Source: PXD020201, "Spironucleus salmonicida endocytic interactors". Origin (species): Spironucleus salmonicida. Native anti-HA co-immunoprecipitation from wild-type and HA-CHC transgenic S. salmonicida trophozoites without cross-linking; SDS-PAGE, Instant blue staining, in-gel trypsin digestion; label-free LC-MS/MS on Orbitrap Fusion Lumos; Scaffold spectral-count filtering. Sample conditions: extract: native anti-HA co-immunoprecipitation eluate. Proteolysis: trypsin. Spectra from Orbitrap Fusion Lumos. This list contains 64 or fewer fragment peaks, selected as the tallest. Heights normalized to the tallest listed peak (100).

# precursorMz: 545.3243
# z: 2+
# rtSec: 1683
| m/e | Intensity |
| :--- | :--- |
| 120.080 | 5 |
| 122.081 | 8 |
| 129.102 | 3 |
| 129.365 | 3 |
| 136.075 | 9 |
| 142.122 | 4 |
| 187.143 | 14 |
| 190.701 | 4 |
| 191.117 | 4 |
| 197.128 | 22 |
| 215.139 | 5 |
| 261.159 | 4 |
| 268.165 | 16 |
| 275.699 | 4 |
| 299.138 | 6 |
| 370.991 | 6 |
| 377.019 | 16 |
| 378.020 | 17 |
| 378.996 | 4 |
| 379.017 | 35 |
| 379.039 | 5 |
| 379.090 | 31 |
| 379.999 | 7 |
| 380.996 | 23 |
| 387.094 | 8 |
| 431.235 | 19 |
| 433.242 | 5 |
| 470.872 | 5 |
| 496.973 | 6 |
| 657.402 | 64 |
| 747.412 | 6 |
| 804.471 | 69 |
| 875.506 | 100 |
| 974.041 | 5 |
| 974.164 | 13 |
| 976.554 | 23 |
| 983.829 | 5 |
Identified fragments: [(431.24, "y(3)"), (657.40, "y(5)"), (804.47, "y(6)"), (875.51, "y(7)"), (976.55, "y(8)"), (215.14, "b(2)"), (433.24, "b(4)"), (197.13, "b(2)-H2O"), (268.17, "b(3)-H2O"), (187.14, "a(2)"), (261.16, "internal FI"), (120.08, "immonium F")]
First choice: LTAFILQQR
Match probability: 99%
Molecular formula: C50H84N14O13
Precursor error: -0.2 ppm
Explained intensity: 59%
Cleavages seen: 5 of 8
Protein match: DNA-directed RNA polymerase subunit (SS50377_13671, V6LNV7)
Taxon: Spironucleus salmonicida